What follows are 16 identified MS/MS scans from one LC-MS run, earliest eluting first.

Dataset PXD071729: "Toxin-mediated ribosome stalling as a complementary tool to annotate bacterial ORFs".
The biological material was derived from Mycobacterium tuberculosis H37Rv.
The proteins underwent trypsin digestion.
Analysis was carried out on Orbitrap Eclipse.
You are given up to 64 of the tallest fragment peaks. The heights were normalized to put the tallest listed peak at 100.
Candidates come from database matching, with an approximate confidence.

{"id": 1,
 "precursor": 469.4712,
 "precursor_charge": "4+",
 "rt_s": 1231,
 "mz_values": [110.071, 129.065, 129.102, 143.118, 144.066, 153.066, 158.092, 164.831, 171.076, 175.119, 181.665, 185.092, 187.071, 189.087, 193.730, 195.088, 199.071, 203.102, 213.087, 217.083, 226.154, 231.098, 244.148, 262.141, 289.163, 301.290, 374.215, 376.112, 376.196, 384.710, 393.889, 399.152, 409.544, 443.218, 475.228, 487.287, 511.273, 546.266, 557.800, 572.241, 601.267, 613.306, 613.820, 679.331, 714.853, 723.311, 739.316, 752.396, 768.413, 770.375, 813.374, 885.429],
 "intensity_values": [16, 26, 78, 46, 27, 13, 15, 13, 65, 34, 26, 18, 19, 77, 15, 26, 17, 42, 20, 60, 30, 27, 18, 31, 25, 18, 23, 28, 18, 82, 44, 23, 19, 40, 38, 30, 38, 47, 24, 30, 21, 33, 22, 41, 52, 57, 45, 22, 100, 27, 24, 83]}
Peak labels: y2 (262.14), y4 (487.29), y4 2+ (244.15), y8 (885.43), y8 2+ (443.22), y10 2+ (557.80), y12 2+ (679.33), y13 2+ (714.85), b2 (217.08), y7-H2O (770.38), y11-NH3 2+ (613.31), b2-H2O (199.07), a2 (189.09), internal-PGDE (399.15)
Call: TDTEADQTKPGDEPKKD (prob. 90%)
Matched intensity: 31%; Cleavages seen: 7 of 16

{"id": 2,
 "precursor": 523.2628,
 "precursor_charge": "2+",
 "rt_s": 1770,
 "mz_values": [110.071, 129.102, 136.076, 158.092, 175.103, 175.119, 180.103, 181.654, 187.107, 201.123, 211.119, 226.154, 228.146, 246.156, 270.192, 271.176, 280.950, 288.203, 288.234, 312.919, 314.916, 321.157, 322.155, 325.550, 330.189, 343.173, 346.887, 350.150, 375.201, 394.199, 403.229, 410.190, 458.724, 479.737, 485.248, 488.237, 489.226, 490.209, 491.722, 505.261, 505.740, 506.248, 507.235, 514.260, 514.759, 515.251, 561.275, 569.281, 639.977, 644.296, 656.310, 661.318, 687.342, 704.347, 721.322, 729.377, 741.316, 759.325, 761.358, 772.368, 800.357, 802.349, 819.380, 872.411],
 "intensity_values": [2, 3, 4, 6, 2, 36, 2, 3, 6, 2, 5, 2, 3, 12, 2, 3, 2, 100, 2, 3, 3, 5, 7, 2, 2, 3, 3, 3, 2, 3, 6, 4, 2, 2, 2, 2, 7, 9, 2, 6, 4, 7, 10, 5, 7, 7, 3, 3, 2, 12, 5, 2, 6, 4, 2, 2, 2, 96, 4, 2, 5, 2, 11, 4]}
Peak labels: y1 (175.12), y2 (246.16), y3 (375.20), y4 (561.28), y6 (761.36), b4 (485.25), b6 (800.36), y1-NH3 (158.09), precursor-H2O 2+ (514.26), precursor-NH3 2+ (514.76)
Call: QRAEWEAR (prob. 99%)
Matched intensity: 17%; Cleavages seen: 5 of 7
Looks chimeric with: ARDSVDDIR, 2+, precursor 523.77. Ions: b2 (228.15), y2 (288.20), b3 (343.17), y3 (403.23), b6 (644.30), b7 (759.33), y7 (819.38), b8 (872.41)

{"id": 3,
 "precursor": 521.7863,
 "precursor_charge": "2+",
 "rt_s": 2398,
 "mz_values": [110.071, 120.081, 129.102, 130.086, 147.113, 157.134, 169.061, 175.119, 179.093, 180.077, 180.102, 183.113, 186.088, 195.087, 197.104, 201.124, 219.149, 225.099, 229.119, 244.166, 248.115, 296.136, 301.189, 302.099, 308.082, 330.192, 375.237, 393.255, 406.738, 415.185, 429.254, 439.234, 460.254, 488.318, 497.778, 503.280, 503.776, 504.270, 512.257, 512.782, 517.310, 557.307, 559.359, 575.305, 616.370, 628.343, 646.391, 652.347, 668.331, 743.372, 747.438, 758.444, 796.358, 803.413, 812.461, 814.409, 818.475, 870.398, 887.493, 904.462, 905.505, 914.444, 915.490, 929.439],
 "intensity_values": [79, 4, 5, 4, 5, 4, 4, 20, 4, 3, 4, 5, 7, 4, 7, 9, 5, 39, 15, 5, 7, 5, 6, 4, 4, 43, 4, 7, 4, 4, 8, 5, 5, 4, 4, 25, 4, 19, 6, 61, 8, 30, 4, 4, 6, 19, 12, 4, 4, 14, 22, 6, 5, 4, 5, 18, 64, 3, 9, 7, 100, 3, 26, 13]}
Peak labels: y1 (175.12), y3 (375.24), y4 (488.32), y5 (559.36), y6 (646.39), y7 (747.44), y8 (818.48), y9 (905.51), b2 (225.10), b3 (296.14), b7 (668.33), y9-H2O (887.49), a2 (197.10), precursor-H2O 2+ (512.78), internal-LS-H2O (183.11), internal-LS (201.12), imm(H) (110.07)
Call: HSATSALLSR (prob. 99%)
Matched intensity: 53%; Cleavages seen: 8 of 9
Looks chimeric with: LDADAPVADR, 2+, precursor 521.76. Ions: b2 (229.12), b4 (415.19), y4 (460.25), y5 (557.31), y6 (628.34), y7 (743.37), y8 (814.41), y9 (929.44)

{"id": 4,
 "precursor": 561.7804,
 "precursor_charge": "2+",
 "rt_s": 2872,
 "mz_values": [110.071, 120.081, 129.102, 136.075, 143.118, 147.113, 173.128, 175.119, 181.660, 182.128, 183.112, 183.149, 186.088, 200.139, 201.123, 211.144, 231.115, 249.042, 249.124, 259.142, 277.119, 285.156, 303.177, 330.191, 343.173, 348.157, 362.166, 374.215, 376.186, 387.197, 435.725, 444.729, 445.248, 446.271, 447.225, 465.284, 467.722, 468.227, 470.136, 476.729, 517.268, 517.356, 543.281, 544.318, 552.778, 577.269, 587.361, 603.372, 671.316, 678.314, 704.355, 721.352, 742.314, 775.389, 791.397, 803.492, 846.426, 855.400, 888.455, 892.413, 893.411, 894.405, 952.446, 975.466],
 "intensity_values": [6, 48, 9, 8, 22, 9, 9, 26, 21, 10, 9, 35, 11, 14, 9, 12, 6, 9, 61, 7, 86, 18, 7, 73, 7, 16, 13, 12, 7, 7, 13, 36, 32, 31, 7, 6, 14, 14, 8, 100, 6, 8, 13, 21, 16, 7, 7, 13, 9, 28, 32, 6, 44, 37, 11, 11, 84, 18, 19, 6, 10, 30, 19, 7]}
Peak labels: y1 (147.11), y6 (742.31), y7 (855.40), y8 (952.45), y8 2+ (476.73), y1-H2O (129.10), y2-H2O (200.14), y2-NH3 (201.12), y3-NH3 (348.16), y5-CH4SO (577.27), y6-CH4SO (678.31), y7-CH4SO (791.40), y8-CH4SO (888.46), y8-CH4SO 2+ (444.73), y8-H2O 2+ (467.72), a2 (143.12), precursor-H2O 2+ (552.78), y8-H2O 2+ isotope (468.23)
Call: GIPLTM[Oxidation]EM[Oxidation]AK (prob. 90%)
Matched intensity: 31%; Cleavages seen: 4 of 9
Looks chimeric with: FEAAC[Carbamidomethyl]VAAGAR, 2+, precursor 561.77. Ions: y1 (175.12), b2 (277.12), y3 (303.18), y4 (374.22), y6 (544.32), y7 (704.36), y8 (775.39), y9 (846.43), y10 (975.47)

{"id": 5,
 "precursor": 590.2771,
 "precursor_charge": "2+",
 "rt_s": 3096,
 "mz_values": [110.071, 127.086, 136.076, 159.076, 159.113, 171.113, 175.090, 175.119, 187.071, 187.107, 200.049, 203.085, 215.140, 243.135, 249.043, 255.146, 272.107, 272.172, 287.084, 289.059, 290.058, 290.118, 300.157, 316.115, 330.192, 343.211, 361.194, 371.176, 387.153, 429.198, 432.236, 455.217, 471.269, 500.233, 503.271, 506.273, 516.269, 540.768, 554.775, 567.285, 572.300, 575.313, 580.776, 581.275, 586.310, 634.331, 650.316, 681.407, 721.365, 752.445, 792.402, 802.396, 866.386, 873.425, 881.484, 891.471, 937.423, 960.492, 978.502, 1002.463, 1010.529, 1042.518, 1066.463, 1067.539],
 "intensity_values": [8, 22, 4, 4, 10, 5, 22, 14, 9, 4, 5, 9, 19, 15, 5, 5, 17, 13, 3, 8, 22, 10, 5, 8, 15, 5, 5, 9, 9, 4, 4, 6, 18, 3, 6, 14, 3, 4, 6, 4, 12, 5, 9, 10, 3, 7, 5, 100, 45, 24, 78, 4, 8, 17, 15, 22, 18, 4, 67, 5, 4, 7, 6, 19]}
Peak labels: y1 (175.12), y2 (361.19), y3 (432.24), y4 (503.27), y5 (650.32), y7 (866.39), y8 (937.42), y9 (1066.46), b2 (243.14), y5-CH4SO (586.31), y8-CH4SO (873.43), y9-CH4SO (1002.46), a2 (215.14), precursor-H2O 2+ (581.28)
Call: IEATDM[Oxidation]AAWR (prob. 90%)
Matched intensity: 16%; Cleavages seen: 8 of 9
Looks chimeric with: AMSVASQYAPR, 2+, precursor 590.79. Ions: b2 (203.09), y2 (272.17), b3 (290.12), y3 (343.21), y4 (506.27), y5 (634.33), y6 (721.37), y7 (792.40), y8 (891.47), y9 (978.50)

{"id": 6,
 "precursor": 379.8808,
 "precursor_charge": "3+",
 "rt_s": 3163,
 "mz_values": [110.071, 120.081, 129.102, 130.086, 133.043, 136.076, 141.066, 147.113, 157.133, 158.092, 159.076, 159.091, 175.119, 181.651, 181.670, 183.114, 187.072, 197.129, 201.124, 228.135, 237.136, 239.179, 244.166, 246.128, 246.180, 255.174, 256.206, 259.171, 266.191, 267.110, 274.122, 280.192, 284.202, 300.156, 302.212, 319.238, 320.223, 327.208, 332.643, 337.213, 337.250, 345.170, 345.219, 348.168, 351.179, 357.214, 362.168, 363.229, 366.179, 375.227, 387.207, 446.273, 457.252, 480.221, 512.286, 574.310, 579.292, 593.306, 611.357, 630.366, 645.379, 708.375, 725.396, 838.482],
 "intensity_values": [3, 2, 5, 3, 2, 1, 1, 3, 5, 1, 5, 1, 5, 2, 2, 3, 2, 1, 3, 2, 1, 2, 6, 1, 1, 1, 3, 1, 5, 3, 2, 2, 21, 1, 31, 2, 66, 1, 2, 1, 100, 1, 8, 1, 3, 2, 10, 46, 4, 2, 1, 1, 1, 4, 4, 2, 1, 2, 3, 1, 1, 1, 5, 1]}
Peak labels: y1 (147.11), y2 (246.18), y3 (375.23), y4 (512.29), y5 (611.36), y6 (725.40), y7 (838.48), b3 (300.16), y1-H2O (129.10), y1-NH3 (130.09), y3-H2O (357.21), y6-NH3 (708.38), a2 (201.12), imm(H) (110.07)
Call: LDALNVHEVK (prob. 90%)
Matched intensity: 10%; Cleavages seen: 7 of 9

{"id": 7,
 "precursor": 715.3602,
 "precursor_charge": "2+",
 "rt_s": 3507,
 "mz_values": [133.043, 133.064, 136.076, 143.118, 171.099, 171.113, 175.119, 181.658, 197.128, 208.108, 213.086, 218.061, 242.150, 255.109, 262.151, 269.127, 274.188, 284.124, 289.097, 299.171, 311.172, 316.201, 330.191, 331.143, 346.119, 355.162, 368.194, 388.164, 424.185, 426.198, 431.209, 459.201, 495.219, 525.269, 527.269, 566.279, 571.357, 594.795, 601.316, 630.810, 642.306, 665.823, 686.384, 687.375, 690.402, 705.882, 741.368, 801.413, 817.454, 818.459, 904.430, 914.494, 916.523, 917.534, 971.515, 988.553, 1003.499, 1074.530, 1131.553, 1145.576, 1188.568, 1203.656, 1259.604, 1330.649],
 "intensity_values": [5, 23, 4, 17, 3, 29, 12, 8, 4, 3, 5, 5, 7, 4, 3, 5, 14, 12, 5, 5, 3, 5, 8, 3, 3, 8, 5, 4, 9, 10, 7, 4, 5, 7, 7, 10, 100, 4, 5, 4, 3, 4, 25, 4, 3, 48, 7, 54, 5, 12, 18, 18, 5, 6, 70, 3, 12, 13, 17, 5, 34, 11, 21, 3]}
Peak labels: y1 (175.12), y2 (274.19), y5 (571.36), y6 (686.38), y7 (801.41), y8 (914.49), y9 (971.52), y10 (1131.55), y10 2+ (566.28), y11 (1188.57), y11 2+ (594.80), y12 (1259.60), y13 (1330.65), y13 2+ (665.82), b2 (171.11), b3 (242.15), b4 (299.17), b5 (459.20), a2 (143.12), a5 (431.21), internal-DP (213.09), internal-GC[Carbamidomethyl] (218.06), internal-AGC[Carbamidomethyl] (289.10), internal-C[Carbamidomethyl]GL (331.14), internal-AGC[Carbamidomethyl]G (346.12), internal-GC[Carbamidomethyl]GL (388.16), imm(C(cam)) (133.04)
Call: VAAGC[Carbamidomethyl]GLDDPTVVR (prob. 99%)
Matched intensity: 62%; Cleavages seen: 11 of 13

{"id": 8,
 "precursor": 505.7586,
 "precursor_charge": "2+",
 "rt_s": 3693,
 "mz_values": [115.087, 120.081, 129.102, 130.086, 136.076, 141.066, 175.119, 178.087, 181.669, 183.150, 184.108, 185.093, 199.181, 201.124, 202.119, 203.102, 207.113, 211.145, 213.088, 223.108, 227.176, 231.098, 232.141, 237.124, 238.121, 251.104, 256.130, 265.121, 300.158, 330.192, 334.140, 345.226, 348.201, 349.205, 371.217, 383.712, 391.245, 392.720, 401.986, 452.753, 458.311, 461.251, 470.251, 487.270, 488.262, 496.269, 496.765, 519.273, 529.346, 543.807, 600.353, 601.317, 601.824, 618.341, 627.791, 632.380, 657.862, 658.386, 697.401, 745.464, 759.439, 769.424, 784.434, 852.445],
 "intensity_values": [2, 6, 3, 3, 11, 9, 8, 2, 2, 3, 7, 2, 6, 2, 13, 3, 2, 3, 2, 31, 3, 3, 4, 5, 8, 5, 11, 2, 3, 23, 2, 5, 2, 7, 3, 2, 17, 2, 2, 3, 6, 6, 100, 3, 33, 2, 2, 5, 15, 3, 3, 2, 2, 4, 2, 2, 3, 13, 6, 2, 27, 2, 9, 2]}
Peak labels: y1 (175.12), y4 (519.27), y5 (618.34), y7 (852.45), y5-NH3 (601.32), b2-H2O (141.07), imm(F) (120.08)
Call: ASSFVALC[Carbamidomethyl]R (prob. 90%)
Matched intensity: 7%; Cleavages seen: 4 of 8
Looks chimeric with: SYTEALIGR, 2+, precursor 505.27. Ions: y2 (232.14), b2 (251.10), y3 (345.23), y4 (458.31), y5 (529.35), y6 (658.39), y7 (759.44)

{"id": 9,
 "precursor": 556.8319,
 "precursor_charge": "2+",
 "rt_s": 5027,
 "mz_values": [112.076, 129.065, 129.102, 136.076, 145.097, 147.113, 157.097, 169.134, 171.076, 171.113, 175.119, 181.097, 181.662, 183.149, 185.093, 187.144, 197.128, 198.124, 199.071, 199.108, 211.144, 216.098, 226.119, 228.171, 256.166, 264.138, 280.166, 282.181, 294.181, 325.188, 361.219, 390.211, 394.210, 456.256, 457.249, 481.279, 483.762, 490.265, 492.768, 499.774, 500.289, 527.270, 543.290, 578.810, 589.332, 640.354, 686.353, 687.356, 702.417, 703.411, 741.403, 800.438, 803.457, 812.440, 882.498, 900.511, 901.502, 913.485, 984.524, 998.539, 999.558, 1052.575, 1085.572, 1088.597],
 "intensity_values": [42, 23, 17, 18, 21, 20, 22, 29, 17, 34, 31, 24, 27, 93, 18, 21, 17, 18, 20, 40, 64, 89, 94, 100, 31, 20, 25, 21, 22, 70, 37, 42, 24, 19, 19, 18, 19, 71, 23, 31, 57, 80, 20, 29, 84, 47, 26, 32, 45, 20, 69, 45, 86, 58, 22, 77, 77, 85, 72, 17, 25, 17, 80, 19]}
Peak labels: y1 (147.11), y7 (803.46), y9 2+ (500.29), b2 (211.14), y1-H2O (129.10), a2 (183.15)
Call: LPVDLVVTEK (prob. 90%)
Matched intensity: 13%; Cleavages seen: 4 of 9

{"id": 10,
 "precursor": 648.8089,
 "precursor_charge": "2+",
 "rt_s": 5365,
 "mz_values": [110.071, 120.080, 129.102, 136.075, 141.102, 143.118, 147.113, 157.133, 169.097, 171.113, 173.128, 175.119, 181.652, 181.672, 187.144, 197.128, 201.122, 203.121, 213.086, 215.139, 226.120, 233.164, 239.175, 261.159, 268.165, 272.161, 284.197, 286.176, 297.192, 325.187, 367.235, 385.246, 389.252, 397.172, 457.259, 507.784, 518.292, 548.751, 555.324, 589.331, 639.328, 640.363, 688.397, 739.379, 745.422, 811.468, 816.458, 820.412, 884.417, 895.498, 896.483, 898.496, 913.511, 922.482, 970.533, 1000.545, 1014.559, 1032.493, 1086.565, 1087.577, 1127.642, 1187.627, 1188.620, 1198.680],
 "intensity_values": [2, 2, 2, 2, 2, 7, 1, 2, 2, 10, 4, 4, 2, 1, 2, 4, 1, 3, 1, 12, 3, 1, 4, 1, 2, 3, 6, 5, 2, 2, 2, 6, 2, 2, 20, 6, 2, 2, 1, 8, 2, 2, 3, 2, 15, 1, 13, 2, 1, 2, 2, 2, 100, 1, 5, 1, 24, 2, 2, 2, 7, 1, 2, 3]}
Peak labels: y1 (175.12), y5 (639.33), y7 (884.42), y9 2+ (548.75), b2 (201.12), y7-CH4SO (820.41), y9-CH4SO (1032.49), a2 (173.13), imm(F) (120.08)
Call: TVPDNMGM[Oxidation]LFR (prob. 85%); none of these (prob. 15%)
Matched intensity: 6%; Cleavages seen: 4 of 10
Looks chimeric with: VAITPAGVAELTR, 2+, precursor 649.38. Ions: b2 (171.11), b3 (284.20), b4 (385.25), y3 (389.25), y4 (518.29), y5 (589.33), y6 (688.40), y7 (745.42), y8 (816.46), y9 (913.51), y10 (1014.56), y11 (1127.64), y12 (1198.68)

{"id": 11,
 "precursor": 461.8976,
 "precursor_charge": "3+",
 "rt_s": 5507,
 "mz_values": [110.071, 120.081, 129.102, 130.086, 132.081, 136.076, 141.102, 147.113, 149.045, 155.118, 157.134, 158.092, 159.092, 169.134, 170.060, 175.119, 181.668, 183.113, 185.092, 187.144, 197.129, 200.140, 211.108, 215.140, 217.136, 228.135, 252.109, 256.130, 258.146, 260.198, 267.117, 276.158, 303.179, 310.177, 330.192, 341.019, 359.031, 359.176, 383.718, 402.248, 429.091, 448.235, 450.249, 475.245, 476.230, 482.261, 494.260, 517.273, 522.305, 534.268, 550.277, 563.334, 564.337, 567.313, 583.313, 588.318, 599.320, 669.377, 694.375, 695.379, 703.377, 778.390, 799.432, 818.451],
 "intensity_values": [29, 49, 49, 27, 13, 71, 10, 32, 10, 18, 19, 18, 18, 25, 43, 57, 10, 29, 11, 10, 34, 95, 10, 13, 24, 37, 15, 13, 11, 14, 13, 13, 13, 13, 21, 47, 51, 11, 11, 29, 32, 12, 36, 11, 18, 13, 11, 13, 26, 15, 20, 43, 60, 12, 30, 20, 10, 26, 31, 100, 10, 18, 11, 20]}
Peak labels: y1 (147.11), y2 (310.18), y4 (482.26), y5 (583.31), b2 (228.14), y1-H2O (129.10), y1-NH3 (130.09), b2-NH3 (211.11), a2 (200.14), imm(Y) (136.08)
Call: LNLDDMVTTAYK (prob. 90%)
Matched intensity: 23%; Cleavages seen: 5 of 11
Looks chimeric with: NLMLFAGR, 2+, precursor 461.25. Ions: y1 (175.12), y3 (303.18), b3 (359.18), y4 (450.25), y5 (563.33), y6 (694.38)

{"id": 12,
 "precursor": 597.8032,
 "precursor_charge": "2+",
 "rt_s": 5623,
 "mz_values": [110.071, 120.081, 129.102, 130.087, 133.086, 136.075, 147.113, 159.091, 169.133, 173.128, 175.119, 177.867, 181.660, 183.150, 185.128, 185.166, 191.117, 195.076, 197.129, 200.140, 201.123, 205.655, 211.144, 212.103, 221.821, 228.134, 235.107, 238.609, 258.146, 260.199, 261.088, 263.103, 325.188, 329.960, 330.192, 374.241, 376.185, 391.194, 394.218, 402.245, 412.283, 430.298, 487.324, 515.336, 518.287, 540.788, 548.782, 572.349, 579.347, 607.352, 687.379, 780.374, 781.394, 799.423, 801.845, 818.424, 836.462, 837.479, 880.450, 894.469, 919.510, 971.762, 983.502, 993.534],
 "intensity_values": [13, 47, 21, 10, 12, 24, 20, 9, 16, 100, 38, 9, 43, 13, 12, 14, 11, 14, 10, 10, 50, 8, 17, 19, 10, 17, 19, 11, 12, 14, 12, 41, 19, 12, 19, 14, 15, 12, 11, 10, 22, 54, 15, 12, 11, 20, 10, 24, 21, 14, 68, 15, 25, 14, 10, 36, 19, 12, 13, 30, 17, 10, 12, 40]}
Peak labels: y1 (147.11), y2 (260.20), y3 (374.24), y4 (487.32), y6 (836.46), y7 (983.50), y8 2+ (540.79), b2 (212.10), y1-H2O (129.10), y1-NH3 (130.09), y7-CH4SO (919.51), b2-NH3 (195.08), imm(Y) (136.08), imm(W) (159.09)
Call: NPM[Oxidation]WYLNLK (prob. 90%)
Matched intensity: 17%; Cleavages seen: 7 of 8

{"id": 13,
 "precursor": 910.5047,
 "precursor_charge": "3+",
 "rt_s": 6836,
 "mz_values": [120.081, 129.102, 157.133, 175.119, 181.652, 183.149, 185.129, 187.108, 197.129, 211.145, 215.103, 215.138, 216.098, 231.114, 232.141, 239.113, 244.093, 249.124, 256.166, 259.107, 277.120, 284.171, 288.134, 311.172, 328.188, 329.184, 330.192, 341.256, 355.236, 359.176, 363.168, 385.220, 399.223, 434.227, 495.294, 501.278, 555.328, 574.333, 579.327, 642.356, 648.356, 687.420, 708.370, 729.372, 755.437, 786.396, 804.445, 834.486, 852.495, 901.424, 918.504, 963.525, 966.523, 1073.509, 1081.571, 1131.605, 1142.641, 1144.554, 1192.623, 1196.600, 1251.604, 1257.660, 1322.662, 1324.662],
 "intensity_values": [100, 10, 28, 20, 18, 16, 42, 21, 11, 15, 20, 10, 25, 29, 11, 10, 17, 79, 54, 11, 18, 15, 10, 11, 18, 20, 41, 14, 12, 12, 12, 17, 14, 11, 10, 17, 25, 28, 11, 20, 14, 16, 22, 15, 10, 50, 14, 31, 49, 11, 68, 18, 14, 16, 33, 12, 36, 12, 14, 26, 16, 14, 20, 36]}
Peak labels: y4 (434.23), y6 (648.36), y8 (804.45), y12 (1142.64), y13 (1257.66), y22 2+ (1131.61), b2 (185.13), b3 (256.17), b19 2+ (963.53), y1-H2O (129.10), a2 (157.13)
Call: IAAIVASAIEYEIKDPGLAGVTITDAK (prob. 90%)
Matched intensity: 17%; Cleavages seen: 8 of 26

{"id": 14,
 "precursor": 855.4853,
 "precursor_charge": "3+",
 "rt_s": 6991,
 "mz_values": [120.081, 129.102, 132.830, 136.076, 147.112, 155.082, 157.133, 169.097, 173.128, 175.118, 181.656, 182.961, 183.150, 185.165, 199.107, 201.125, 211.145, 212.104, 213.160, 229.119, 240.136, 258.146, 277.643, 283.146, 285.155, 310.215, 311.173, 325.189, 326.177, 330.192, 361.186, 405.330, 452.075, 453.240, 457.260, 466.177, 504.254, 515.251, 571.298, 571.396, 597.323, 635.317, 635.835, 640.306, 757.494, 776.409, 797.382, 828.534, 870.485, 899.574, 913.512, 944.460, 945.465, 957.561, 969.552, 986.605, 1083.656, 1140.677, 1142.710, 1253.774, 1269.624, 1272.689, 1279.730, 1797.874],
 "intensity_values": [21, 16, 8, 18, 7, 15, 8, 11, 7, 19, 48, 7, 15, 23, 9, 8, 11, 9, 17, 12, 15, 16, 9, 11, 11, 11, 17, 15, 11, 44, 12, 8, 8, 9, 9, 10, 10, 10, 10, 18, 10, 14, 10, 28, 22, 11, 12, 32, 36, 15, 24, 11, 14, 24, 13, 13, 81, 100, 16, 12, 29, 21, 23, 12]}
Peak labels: y1 (175.12), y5 (571.40), y7 (757.49), y8 (828.53), y9 (899.57), y10 (986.61), y11 (1083.66), y12 (1140.68), y13 (1253.77), b3 (258.15), b3-H2O (240.14), b4-H2O (311.17), a2 (129.10)
Call: GVTAQAATLAAGVEAIGPSAASVAVILR (prob. 90%)
Matched intensity: 33%; Cleavages seen: 10 of 27

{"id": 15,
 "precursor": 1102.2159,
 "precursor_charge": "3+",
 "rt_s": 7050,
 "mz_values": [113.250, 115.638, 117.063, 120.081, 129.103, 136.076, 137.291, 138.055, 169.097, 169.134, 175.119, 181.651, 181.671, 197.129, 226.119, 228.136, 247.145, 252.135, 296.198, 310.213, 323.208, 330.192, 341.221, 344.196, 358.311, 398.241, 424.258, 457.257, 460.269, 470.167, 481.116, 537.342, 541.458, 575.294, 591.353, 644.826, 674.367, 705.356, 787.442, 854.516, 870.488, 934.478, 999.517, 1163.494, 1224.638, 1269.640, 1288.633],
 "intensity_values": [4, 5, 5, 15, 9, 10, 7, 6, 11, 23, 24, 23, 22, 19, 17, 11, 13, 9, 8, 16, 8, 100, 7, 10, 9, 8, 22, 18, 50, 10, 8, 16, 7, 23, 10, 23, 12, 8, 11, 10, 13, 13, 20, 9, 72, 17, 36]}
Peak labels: y1 (175.12), y3 (460.27), y4 (575.29), y5 (674.37), y6 (787.44), y7 (934.48), y10 (1288.63), y10 2+ (644.83), b2 (247.15), b3 (344.20), b8 (854.52), y7-CH4SO (870.49), y10-CH4SO (1224.64), internal-AVG (228.14), internal-PVL (310.21), internal-LNL (341.22), internal-NLAV (398.24), internal-PVLN (424.26), internal-PVLNL (537.34), imm(F) (120.08), imm(Y) (136.08)
Call: VFPVLNLAVGGSGGGDPATGSYPQEM[Oxidation]LVDWVR (prob. 90%)
Matched intensity: 52%; Cleavages seen: 10 of 31

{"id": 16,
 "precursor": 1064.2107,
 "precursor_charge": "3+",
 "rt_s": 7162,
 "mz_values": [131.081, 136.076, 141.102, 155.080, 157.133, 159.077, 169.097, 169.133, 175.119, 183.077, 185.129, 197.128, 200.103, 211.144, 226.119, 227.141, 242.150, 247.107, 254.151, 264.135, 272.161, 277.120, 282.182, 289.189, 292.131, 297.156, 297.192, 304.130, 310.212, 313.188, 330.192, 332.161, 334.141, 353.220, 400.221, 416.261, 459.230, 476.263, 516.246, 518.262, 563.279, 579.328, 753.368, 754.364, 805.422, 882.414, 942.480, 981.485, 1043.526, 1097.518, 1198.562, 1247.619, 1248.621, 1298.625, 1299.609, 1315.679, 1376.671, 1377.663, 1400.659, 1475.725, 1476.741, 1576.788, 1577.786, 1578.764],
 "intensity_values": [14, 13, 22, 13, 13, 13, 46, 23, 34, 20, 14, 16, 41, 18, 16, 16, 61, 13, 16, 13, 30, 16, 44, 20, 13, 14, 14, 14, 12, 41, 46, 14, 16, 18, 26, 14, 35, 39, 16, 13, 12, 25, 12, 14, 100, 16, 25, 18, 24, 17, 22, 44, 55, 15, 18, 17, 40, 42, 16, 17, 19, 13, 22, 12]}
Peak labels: y1 (175.12), y4 (416.26), y5 (579.33), y7 (805.42), y8 (942.48), y9 (1043.53), y11 (1247.62), y12 (1376.67), y13 (1475.73), y14 (1576.79), b2 (159.08), b3 (272.16), b4 (400.22), b5 (563.28), b3-H2O (254.15), a2 (131.08), internal-AGP (226.12), internal-LAG (242.15), internal-PAL (282.18), internal-YPA (332.16), internal-FDA (334.14), internal-PALA (353.22), imm(Y) (136.08), y11 isotope (1248.62), y12 isotope (1377.66), y13 isotope (1476.74), y14 isotope (1577.79)
Call: SALQYPALAGPVFDALTVEGFTHPEYAAVR (prob. 99%)
Matched intensity: 51%; Cleavages seen: 14 of 29
Looks chimeric with: AQLAPLVFEGTSFGGALMTTTDVENYPGFR, 3+, precursor 1063.86. Ions: b2 (200.10), b3 (313.19), y4 (476.26), y6 (753.37), y7 (882.41), y8 (981.49)